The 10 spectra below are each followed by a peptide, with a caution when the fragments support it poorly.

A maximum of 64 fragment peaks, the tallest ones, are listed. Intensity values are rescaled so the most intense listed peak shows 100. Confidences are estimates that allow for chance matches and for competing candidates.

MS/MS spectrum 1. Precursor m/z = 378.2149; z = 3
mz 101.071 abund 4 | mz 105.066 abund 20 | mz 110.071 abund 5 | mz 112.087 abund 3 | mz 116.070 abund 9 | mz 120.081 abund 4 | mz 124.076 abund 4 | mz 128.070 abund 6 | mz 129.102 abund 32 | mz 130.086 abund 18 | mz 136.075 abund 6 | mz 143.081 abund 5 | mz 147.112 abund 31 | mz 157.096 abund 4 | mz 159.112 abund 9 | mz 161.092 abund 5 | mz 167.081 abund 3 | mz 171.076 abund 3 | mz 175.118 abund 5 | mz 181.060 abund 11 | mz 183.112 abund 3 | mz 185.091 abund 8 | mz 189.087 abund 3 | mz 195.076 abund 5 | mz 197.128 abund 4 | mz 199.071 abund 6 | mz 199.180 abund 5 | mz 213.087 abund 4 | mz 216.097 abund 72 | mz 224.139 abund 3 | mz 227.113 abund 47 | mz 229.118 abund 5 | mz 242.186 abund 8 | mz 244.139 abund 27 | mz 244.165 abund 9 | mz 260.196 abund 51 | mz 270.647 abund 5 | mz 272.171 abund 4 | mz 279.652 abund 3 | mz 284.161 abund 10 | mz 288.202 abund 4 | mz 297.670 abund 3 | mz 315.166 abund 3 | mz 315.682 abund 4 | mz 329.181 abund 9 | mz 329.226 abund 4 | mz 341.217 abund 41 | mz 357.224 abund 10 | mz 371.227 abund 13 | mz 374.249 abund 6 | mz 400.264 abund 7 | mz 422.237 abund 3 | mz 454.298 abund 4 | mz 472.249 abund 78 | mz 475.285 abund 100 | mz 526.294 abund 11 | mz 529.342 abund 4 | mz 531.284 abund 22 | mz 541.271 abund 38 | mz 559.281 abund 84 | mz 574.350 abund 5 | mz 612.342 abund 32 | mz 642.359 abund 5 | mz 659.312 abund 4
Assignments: 101.071 = immonium Q, 112.087 = immonium R-NH3, 129.102 = y1-H2O, 130.086 = y1-NH3, 147.112 = y1, 216.097 = SQ internal, 227.113 = b2-NH3, 229.118 = ID internal, 242.186 = y2-H2O, 244.139 = b2, 260.196 = y2, 315.166 = VSQ internal, 329.181 = SQL internal, 329.226 = a3, 357.224 = b3, 371.227 = y3-NH3, 472.249 = b4, 475.285 = y4, 531.284 = a5, 541.271 = b5-H2O, 559.281 = b5, 574.350 = y5
Hits:
- SRIDSVSQLK: confident
Molecular formula: C47H85N15O17 | Monoisotopic mass: 1131.6248 Da

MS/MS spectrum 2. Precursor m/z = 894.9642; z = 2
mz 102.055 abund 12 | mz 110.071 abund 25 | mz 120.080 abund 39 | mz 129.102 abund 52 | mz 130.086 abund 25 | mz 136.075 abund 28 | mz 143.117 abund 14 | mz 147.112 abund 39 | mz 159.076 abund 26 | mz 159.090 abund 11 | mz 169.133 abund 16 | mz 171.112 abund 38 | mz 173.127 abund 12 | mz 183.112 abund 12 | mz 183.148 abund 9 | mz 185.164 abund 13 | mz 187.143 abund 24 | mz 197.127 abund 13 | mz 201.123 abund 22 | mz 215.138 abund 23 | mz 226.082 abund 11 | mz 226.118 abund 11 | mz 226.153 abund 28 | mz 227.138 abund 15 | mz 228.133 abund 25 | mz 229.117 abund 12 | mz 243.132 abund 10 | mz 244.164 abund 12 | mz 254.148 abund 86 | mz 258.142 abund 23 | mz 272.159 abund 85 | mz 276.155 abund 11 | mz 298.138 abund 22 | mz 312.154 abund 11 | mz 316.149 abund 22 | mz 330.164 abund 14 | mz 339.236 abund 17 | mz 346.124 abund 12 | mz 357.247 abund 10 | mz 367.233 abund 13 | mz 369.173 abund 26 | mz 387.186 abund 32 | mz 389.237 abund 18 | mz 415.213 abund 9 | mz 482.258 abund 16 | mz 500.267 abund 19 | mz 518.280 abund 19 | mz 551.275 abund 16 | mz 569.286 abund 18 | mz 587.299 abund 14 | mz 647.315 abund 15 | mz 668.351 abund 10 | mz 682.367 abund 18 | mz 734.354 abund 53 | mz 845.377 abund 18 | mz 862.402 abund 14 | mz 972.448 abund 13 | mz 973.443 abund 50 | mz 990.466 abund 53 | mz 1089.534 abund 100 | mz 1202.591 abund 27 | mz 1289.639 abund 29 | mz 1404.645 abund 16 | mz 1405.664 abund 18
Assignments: no assignments
Hits: no confident match

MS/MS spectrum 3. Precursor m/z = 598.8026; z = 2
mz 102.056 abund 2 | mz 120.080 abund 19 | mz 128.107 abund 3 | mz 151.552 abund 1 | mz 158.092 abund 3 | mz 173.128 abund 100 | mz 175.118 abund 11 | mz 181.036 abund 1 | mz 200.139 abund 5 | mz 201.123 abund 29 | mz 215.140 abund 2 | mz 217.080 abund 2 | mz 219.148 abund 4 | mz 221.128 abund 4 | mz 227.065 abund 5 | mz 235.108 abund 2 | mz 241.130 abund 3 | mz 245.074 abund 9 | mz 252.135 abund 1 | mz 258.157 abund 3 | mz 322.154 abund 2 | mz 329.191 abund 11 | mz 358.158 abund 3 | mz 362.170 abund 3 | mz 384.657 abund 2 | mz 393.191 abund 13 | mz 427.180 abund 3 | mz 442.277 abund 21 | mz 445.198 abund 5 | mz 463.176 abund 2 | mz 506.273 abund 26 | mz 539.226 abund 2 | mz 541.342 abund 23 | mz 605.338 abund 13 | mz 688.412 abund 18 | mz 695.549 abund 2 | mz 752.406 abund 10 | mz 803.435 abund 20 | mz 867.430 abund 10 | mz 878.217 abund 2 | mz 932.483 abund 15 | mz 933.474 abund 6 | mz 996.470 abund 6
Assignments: no assignments
Hits: unknown

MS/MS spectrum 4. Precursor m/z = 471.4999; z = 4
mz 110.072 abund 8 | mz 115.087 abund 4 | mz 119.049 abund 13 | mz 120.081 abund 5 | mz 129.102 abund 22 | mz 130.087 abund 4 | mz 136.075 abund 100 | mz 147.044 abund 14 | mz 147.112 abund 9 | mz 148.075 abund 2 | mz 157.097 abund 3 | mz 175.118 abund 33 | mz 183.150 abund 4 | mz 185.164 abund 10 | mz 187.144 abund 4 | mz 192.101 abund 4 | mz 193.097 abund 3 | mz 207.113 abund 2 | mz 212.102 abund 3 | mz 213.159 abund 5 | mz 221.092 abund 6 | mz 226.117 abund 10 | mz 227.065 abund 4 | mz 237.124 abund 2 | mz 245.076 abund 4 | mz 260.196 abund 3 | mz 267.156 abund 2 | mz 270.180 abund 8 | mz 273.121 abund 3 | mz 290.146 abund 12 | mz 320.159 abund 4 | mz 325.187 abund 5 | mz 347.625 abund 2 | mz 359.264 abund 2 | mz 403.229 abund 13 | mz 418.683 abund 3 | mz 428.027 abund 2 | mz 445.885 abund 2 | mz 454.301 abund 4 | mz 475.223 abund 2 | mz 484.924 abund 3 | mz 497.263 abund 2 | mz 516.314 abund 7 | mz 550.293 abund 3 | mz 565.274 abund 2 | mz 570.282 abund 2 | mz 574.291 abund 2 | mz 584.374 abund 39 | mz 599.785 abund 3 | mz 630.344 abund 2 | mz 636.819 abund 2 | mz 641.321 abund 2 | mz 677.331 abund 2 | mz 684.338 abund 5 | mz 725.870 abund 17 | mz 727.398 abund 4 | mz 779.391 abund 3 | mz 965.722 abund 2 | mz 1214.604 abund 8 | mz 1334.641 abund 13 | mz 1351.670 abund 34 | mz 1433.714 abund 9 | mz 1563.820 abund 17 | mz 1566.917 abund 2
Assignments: 110.072 = immonium H, 129.102 = GV-CO internal, 136.075 = immonium Y, 157.097 = GV internal, 175.118 = y1, 185.164 = VI-CO internal, 193.097 = a2, 212.102 = PN internal, 213.159 = VI internal, 221.092 = b2, 270.180 = GVI internal, 273.121 = y2-NH3, 290.146 = y2, 320.159 = b3, 325.187 = PNL internal, 403.229 = y3, 516.314 = y4, 550.293 = y9²⁺, 570.282 = b10-NH3²⁺, 684.338 = b12²⁺, 725.870 = y12²⁺, 727.398 = y6, 1214.604 = y10, 1334.641 = y11-NH3, 1351.670 = y11, 1433.714 = y12-NH3, 1563.820 = y13
Hits:
- YGVIVHDRN[+0.9840]TPNLIDR: probable
Molecular formula: C82H131N25O26 | Monoisotopic mass: 1881.9697 Da

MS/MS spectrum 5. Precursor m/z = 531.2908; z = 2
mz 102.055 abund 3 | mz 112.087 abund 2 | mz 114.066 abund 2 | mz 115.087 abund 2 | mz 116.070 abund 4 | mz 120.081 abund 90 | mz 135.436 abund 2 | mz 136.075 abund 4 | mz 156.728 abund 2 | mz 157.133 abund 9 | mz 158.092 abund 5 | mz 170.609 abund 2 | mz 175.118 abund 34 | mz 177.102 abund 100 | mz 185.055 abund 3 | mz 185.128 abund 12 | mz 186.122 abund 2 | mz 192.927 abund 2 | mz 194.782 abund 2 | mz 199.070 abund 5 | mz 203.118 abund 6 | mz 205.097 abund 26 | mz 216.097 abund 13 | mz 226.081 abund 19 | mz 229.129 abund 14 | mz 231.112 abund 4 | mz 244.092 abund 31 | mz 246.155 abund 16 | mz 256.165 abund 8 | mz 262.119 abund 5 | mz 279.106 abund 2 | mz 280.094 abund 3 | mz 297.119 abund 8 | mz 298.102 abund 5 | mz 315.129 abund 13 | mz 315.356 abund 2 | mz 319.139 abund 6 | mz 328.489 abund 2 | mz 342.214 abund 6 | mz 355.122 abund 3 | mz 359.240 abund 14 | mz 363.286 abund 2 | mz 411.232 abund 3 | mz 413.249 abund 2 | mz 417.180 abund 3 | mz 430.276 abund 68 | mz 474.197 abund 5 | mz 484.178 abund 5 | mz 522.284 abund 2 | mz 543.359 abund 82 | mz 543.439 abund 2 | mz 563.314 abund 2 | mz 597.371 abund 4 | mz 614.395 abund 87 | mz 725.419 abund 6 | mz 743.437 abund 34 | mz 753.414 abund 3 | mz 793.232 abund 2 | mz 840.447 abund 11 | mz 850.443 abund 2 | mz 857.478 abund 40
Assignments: 102.055 = immonium E, 120.081 = immonium F, 157.133 = AL-CO internal, 177.102 = a2, 185.128 = AL internal, 205.097 = b2, 216.097 = NE-CO internal, 226.081 = NE-H2O internal, 229.129 = y2-NH3, 244.092 = NE internal, 246.155 = y2, 256.165 = ALA internal, 262.119 = FN internal, 297.119 = NEA-H2O internal, 315.129 = NEA internal, 319.139 = b3, 342.214 = y3-NH3, 359.240 = y3, 413.249 = y4-NH3, 430.276 = y4, 522.284 = precursor-H2O²⁺, 543.359 = y5, 597.371 = y6-NH3, 614.395 = y6, 743.437 = y7, 840.447 = y8-NH3, 857.478 = y8
Hits:
- GFNEALALGR[+14.0157]: unlikely

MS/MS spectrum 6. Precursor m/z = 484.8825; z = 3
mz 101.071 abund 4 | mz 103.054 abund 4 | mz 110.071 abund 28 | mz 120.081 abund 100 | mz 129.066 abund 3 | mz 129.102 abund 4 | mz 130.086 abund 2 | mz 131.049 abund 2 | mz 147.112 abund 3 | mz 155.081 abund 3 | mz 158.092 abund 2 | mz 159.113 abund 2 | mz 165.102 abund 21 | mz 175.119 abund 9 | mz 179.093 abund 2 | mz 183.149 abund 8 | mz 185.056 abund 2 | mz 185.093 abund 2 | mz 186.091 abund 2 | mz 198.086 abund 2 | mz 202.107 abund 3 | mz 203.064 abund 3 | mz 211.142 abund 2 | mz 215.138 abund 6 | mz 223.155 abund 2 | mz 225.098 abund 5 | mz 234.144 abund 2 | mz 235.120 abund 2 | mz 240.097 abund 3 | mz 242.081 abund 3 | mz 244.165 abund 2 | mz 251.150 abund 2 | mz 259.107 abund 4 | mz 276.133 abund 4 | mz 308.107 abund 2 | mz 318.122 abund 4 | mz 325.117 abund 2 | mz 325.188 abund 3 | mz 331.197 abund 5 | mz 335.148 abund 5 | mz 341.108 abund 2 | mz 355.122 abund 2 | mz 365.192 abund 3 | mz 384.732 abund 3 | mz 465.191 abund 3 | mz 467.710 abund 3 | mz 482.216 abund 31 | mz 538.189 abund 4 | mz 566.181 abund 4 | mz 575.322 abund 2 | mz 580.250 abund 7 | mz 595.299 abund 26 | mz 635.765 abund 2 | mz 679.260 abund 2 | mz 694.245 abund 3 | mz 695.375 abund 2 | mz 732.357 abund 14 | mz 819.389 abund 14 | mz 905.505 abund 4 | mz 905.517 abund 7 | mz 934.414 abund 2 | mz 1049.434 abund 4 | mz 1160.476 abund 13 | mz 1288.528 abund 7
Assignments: 101.071 = immonium Q, 110.071 = immonium H, 120.081 = immonium F, 158.092 = y1-NH3, 175.119 = y1, 225.098 = AH[+15.9949] internal, 259.107 = b2-NH3, 276.133 = b2, 308.107 = FC[+57.0215] internal, 318.122 = y2-NH3, 335.148 = y2, 465.191 = y3-NH3, 467.710 = y7²⁺, 482.216 = y3, 580.250 = y9-H2O²⁺, 595.299 = y4, 819.389 = y6, 934.414 = y7, 1049.434 = y8, 1160.476 = y9-NH3, 1288.528 = y10-NH3
Hits:
- FQQDDAH[+15.9949]IFC[+57.0215]R: possible

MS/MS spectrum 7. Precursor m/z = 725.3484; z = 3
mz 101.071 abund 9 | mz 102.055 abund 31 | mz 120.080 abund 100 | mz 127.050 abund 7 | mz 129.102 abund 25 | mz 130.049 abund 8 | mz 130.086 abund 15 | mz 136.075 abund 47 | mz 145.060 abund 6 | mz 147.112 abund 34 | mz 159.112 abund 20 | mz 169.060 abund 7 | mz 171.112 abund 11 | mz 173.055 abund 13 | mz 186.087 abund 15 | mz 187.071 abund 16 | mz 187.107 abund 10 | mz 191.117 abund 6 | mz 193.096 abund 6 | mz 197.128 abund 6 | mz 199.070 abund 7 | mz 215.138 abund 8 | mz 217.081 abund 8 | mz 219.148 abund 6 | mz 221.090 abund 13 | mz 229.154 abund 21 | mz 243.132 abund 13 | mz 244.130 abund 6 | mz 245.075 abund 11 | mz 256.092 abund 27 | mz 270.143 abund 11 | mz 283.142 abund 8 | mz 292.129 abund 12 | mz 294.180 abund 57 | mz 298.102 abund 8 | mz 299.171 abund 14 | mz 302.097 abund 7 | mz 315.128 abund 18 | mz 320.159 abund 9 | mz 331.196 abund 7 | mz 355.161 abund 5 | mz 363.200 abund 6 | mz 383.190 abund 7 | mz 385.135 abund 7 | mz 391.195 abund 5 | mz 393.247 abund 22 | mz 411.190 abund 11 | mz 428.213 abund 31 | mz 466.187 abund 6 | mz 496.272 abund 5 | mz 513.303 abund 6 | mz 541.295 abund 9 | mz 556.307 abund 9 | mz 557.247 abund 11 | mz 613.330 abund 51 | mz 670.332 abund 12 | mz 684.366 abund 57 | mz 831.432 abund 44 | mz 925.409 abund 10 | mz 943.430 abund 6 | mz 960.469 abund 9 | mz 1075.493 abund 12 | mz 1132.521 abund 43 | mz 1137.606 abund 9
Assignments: 101.071 = immonium Q, 102.055 = immonium E, 120.080 = immonium F, 129.102 = y1-H2O, 130.086 = y1-NH3, 136.075 = immonium Y, 145.060 = GD-CO internal, 147.112 = y1, 169.060 = EG-H2O internal, 171.112 = b2, 173.055 = GD internal, 186.087 = GQ internal, 187.071 = EG internal, 193.096 = GY-CO internal, 197.128 = y3²⁺, 217.081 = DE-CO internal, 221.090 = GY internal, 245.075 = DE internal, 270.143 = y4-NH3²⁺, 292.129 = AGY internal, 294.180 = y2, 299.171 = b3, 302.097 = EGD internal, 315.128 = GQE internal, 320.159 = GYV internal, 391.195 = AGYV internal, 393.247 = y3, 411.190 = b4-NH3, 428.213 = b4, 556.307 = y4, 613.330 = y5, 684.366 = y6, 831.432 = y7, 943.430 = y8-NH3, 960.469 = y8, 1075.493 = y9, 1132.521 = y10
Hits:
- IGQEVEGDLVGDEFAGYVFK as its M+2 isotope: likely
- IGQ[+0.9840]EVEGDLVGDEFAGYVFK as its M+1 isotope: unlikely

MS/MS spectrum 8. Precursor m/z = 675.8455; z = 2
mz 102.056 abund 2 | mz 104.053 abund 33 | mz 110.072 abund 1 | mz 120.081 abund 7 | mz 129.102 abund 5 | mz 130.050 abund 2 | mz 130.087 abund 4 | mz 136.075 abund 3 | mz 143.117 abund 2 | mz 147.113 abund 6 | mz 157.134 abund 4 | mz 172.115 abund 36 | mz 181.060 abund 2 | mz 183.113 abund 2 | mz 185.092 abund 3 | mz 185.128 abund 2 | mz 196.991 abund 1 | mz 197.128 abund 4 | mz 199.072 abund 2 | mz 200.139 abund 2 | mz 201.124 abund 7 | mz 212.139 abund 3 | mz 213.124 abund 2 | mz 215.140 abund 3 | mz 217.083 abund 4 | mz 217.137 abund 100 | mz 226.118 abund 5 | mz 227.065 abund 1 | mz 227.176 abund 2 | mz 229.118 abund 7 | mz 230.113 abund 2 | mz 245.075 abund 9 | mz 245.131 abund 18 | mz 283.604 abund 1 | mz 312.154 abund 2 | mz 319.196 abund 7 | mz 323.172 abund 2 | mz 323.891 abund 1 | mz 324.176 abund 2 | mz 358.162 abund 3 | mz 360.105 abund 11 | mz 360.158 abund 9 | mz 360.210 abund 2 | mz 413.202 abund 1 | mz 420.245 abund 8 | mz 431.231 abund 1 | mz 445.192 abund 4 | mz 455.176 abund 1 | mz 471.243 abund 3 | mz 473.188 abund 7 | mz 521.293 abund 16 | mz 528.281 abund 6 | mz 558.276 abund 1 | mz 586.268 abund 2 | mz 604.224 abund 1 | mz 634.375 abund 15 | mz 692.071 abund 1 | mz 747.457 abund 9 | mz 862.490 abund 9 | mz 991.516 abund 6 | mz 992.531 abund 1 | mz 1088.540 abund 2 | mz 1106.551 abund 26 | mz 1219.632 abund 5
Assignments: no assignments
Hits: not identified

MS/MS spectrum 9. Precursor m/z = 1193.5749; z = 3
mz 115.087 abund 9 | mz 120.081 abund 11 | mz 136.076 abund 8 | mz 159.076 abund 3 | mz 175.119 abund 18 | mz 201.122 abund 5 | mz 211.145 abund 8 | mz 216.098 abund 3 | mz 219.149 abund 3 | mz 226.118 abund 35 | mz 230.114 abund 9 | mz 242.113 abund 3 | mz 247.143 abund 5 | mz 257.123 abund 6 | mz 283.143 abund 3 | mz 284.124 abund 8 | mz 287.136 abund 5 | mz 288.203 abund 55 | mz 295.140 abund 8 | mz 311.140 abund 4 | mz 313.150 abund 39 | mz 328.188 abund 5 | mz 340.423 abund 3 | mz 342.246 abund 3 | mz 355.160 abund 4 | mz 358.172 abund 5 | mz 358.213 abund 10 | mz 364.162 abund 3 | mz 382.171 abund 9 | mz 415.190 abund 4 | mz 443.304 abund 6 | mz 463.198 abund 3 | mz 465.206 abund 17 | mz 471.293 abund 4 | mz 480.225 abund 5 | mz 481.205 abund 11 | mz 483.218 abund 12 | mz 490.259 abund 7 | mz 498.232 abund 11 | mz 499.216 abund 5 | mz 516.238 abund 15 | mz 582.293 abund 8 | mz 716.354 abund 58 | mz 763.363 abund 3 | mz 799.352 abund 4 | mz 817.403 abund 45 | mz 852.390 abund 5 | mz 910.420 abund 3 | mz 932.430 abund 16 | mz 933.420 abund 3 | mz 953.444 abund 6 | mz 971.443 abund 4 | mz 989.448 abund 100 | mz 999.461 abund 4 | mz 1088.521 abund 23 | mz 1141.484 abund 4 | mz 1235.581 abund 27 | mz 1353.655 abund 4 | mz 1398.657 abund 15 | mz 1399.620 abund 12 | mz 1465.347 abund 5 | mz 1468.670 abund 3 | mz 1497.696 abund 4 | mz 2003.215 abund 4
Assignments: 120.081 = immonium F, 136.076 = immonium Y, 159.076 = TG internal, 175.119 = y1, 201.122 = TV internal, 211.145 = LP internal, 216.098 = QS internal, 219.149 = FV-CO internal, 226.118 = PQ internal, 230.114 = b2, 247.143 = FV internal, 283.143 = YF-CO internal, 288.203 = y2, 295.140 = PQS-H2O internal, 311.140 = YF internal, 313.150 = PQS internal, 328.188 = DLV internal, 490.259 = y4, 716.354 = y6, 817.403 = y7, 932.430 = y8, 971.443 = y9-H2O, 989.448 = y9, 999.461 = y18²⁺, 1088.521 = y10, 1235.581 = y11, 1398.657 = y12, 1497.696 = y13
Hits:
- QTPAETGDLVLDLDLPQSSTVYFVGDTPESDIR: probable
Molecular formula: C156H244N38O58 | Monoisotopic mass: 3577.7312 Da

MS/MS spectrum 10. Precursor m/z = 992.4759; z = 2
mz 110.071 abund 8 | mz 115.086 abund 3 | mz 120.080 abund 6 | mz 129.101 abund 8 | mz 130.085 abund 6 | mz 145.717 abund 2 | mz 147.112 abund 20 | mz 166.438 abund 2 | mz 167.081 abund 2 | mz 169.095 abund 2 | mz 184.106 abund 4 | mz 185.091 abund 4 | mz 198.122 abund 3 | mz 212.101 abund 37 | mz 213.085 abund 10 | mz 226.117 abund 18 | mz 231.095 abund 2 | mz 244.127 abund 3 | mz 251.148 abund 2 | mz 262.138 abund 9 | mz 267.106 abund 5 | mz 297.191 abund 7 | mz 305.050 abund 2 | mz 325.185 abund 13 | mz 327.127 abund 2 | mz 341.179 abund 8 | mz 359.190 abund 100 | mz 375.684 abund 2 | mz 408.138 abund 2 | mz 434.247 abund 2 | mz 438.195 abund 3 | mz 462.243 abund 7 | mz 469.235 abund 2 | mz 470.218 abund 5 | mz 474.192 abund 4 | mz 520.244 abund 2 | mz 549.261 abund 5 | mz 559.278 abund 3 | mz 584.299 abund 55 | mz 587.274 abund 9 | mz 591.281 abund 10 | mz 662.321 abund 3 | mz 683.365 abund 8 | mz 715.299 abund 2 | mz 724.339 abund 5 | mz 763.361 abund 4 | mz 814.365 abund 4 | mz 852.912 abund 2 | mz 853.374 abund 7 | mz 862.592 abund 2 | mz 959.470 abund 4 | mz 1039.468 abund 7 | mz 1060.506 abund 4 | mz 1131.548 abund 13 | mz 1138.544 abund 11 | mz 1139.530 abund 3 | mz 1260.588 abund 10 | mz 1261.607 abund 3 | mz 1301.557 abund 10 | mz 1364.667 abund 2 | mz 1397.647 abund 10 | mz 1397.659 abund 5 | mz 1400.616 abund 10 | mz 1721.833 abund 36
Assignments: no assignments
Hits: unidentified

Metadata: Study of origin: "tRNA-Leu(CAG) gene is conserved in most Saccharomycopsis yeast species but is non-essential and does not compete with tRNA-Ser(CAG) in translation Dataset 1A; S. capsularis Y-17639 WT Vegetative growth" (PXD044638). The sample was taken from Saccharomycopsis capsularis. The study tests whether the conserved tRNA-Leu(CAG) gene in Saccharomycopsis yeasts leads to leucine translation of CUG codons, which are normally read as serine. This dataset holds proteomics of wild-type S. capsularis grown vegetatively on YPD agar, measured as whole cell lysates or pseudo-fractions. Cleavage enzyme: trypsin. Measurements were performed with Q Exactive as the instrument. Where isotope peaks gave a fragment's charge, it was converted to its singly charged m/z.